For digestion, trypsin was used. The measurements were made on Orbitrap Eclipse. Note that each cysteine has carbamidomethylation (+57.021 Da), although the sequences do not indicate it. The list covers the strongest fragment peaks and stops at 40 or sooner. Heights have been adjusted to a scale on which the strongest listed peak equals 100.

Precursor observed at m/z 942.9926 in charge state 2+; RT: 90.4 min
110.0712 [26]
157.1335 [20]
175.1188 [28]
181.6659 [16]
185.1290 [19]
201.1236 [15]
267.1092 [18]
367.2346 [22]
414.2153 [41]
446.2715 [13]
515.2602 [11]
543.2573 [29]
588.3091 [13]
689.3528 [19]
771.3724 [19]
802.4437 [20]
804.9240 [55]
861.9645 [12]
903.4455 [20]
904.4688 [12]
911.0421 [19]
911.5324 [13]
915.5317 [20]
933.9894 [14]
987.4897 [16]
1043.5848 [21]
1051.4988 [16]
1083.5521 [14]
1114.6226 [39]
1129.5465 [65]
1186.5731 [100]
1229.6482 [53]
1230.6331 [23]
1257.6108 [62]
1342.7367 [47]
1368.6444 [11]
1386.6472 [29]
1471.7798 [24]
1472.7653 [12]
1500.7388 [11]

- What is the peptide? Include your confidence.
  YLHELDAQLLTGQIDR
Match probability: 0.99

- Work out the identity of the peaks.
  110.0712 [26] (imm H)
157.1335 [20] (none)
175.1188 [28] (y1)
181.6659 [16] (none)
185.1290 [19] (none)
201.1236 [15] (none)
267.1092 [18] (internal-HE)
367.2346 [22] (none)
414.2153 [41] (b3)
446.2715 [13] (none)
515.2602 [11] (a4)
543.2573 [29] (b4)
588.3091 [13] (y5)
689.3528 [19] (y6)
771.3724 [19] (b6)
802.4437 [20] (y7)
804.9240 [55] (y14^2)
861.9645 [12] (none)
903.4455 [20] (none)
904.4688 [12] (none)
911.0421 [19] (none)
911.5324 [13] (none)
915.5317 [20] (y8)
933.9894 [14] (precursor-H2O^2)
987.4897 [16] (none)
1043.5848 [21] (y9)
1051.4988 [16] (none)
1083.5521 [14] (b9)
1114.6226 [39] (y10)
1129.5465 [65] (none)
1186.5731 [100] (none)
1229.6482 [53] (y11)
1230.6331 [23] (none)
1257.6108 [62] (none)
1342.7367 [47] (y12)
1368.6444 [11] (none)
1386.6472 [29] (none)
1471.7798 [24] (y13)
1472.7653 [12] (none)
1500.7388 [11] (none)
Probable second peptide in the scan: ALLSLEAGPEAQEELASR (2+), giving b2 185.1290, y4 446.2715, y10 1129.5465, y11 1186.5731, y12 1257.6108, y13 1386.6472